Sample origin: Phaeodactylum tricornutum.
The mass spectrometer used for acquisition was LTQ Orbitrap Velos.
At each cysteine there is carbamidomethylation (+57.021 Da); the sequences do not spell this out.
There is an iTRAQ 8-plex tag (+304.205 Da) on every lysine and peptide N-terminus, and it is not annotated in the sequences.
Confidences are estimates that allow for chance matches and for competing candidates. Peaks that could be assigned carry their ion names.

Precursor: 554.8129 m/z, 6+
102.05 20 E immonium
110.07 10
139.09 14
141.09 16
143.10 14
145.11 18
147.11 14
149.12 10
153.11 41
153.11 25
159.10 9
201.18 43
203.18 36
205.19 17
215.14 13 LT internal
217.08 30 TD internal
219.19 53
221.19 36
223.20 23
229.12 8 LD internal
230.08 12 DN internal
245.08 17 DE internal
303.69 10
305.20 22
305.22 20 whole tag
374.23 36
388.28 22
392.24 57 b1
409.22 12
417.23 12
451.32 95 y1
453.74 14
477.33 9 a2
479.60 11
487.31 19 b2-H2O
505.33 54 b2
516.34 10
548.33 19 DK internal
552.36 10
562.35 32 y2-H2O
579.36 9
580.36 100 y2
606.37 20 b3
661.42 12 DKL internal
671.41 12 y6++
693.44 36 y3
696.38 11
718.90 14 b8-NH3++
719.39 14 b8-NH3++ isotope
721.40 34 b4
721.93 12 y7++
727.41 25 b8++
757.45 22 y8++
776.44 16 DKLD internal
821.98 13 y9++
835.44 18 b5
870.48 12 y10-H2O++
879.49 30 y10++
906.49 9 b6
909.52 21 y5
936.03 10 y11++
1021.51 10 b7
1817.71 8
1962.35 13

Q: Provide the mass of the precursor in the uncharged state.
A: 3322.834 Da, which is the difference m/z − 1.00728 multiplied by 6.

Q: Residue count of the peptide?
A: It has 19 residues.

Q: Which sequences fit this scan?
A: SLTDNADKLDEATKSEIEK
ID confidence: 0.99
Not ruled out: none

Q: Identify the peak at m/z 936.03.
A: Assignment for m/z 936.03: y11++, i.e. the last 11 residues (LDEATKSEIEK), charge 2+.

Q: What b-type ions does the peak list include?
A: b1, b2, b3, b4, b5, b6, b7 and b8.